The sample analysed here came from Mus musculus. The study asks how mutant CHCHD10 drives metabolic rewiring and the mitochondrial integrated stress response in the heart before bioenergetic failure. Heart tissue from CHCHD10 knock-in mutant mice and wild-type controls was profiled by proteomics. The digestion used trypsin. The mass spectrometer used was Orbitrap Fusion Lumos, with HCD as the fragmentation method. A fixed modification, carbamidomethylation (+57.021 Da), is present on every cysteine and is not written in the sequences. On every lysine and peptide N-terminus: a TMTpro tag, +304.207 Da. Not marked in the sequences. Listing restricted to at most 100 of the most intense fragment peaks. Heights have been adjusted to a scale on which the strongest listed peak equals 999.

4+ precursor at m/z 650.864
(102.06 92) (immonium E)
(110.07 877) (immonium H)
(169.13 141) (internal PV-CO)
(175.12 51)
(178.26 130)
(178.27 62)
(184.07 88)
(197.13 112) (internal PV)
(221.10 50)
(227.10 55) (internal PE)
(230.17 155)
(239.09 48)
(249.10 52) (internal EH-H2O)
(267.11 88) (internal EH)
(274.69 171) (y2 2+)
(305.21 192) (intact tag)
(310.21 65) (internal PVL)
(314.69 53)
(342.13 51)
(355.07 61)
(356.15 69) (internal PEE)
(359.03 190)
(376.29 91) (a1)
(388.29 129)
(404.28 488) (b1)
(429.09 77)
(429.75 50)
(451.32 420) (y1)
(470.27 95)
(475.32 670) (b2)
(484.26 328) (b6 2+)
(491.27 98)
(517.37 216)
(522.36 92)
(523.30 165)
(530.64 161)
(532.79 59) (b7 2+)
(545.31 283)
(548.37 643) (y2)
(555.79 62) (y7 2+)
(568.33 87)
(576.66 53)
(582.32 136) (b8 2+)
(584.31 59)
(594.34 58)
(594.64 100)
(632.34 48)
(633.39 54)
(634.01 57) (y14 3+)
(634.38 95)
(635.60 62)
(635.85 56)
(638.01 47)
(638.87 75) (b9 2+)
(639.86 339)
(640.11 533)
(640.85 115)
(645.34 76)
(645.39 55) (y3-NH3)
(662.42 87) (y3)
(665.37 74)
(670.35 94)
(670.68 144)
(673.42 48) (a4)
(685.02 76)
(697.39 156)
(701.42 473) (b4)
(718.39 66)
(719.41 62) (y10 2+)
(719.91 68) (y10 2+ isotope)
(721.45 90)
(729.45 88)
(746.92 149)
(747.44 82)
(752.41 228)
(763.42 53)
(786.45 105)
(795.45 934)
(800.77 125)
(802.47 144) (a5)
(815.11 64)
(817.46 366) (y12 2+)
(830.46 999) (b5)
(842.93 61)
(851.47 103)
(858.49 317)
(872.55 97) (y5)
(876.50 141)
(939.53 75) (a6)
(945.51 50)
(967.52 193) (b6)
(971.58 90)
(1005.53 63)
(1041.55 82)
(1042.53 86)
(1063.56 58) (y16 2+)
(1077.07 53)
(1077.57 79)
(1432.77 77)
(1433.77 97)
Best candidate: VAPEEHPVLLTEAPLNPK + a calcium ion in place of two protons (+37.947 Da) (site open)
Confidence in the match: fairly confident, 90%
Observed mass: 2599.427 Da